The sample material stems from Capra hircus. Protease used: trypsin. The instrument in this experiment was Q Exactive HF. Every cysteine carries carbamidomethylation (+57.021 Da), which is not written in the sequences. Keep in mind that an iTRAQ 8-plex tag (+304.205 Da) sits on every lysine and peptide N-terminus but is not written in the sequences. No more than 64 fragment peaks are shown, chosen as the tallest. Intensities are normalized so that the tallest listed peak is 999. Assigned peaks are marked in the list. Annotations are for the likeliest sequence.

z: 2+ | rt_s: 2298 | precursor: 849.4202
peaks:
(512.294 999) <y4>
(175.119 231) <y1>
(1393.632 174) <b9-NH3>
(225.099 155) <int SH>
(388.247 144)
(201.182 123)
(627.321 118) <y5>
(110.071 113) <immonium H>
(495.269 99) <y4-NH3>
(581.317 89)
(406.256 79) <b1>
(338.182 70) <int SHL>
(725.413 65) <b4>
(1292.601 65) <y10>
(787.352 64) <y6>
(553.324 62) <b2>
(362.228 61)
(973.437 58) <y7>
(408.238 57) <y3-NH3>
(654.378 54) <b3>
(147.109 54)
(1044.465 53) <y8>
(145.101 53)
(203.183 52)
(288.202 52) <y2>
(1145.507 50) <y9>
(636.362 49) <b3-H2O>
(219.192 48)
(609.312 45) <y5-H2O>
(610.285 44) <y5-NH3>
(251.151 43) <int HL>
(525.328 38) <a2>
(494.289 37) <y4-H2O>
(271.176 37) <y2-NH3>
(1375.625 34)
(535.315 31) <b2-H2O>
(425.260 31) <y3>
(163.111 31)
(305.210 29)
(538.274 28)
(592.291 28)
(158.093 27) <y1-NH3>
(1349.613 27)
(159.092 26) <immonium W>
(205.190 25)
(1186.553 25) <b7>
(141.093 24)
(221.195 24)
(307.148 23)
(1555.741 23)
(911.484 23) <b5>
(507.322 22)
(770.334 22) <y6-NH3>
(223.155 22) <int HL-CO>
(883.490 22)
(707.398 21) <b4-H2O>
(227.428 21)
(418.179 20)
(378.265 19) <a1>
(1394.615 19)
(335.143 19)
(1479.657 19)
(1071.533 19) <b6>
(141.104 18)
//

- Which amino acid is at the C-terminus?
  R = arginine.

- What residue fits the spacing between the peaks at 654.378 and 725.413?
  The separation is 71.035, consistent with alanine (A) at residue mass 71.037.

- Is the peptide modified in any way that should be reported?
  Yes, specifically deamidation on N7.

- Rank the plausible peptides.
  TFTAWCN(deam)SHLR
ID confidence: firm

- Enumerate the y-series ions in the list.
  y1, y2, y3, y4, y5, y6, y7, y8, y9 and y10.

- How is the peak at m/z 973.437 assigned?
  The annotation at m/z 973.437 is y7, which stands for the last 7 residues (WCNSHLR), charge 1+.